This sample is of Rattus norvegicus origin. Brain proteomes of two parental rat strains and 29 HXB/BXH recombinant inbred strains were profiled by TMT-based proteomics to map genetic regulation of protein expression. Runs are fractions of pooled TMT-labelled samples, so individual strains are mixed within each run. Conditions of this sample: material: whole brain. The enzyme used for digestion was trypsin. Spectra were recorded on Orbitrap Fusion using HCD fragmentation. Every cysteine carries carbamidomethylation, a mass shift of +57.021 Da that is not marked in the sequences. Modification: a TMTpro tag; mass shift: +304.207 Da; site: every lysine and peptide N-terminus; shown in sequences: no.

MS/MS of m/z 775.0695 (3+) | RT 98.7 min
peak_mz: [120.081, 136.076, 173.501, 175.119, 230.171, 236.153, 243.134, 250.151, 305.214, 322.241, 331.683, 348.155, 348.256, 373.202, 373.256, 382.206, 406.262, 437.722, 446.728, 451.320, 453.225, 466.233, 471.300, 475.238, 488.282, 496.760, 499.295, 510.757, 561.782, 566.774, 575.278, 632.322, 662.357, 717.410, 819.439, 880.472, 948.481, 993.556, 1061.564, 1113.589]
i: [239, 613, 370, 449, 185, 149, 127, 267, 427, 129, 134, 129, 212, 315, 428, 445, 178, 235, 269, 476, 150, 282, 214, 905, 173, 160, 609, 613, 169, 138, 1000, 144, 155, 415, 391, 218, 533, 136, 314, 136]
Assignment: GHYTEGAELIETVMDVVR
Probability correct: 0.99
Theoretical neutral mass: 2322.1850 Da
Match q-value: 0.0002
Organism: Rattus norvegicus
Measured neutral mass: 2322.187 Da
Residues whose order the peaks leave open: G1-H2, T12-M14
Ion assignments: 136.076 (immonium Y), 175.119 (y1), 243.134 (int EL), 250.151 (b2^2), 305.214 (cleaved tag), 331.683 (b3^2), 373.202 (b4-H2O^2), 373.256 (y3), 382.206 (b4^2), 437.722 (b5-H2O^2), 446.728 (b5^2), 466.233 (b6-H2O^2), 471.300 (a2), 475.238 (b6^2), 488.282 (y4), 499.295 (b2), 510.757 (b7^2), 575.278 (b8^2), 662.357 (b3), 819.439 (y7), 948.481 (y8), 1061.564 (y9)